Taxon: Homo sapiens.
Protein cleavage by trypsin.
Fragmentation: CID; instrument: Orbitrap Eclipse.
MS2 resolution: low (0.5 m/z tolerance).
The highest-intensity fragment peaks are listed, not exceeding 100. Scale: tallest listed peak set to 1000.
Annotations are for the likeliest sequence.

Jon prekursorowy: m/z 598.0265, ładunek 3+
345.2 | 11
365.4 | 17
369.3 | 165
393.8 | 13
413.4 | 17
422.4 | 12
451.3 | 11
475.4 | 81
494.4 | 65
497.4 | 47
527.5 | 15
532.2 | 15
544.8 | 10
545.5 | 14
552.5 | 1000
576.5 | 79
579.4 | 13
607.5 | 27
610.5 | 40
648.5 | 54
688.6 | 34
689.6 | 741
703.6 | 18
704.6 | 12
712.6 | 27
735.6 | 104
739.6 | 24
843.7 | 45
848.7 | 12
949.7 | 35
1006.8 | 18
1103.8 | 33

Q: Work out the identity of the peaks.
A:
- 369.3: y3
- 475.4: y8++
- 497.4: y4
- 552.5: y10++
- 576.5: b3
- 610.5: y5
- 648.5: b10++
- 689.6: b4
- 712.6: b11++
- 739.6: y6
- 843.7: b6
- 949.7: y8
- 1103.8: y10

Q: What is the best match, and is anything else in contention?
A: [+304.2071]-SALLPGPLELQPPR
Reliability: very high, 99%

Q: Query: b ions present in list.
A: b3, b4, b6, b10 and b11.

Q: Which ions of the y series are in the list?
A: y3, y4, y5, y6, y8 and y10.

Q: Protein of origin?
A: Phosphatidylinositol 3,4,5-trisphosphate 5-phosphatase 2 (INPPL1, O15357), residues 1143 to 1156.

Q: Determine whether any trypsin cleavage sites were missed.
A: The peptide contains none.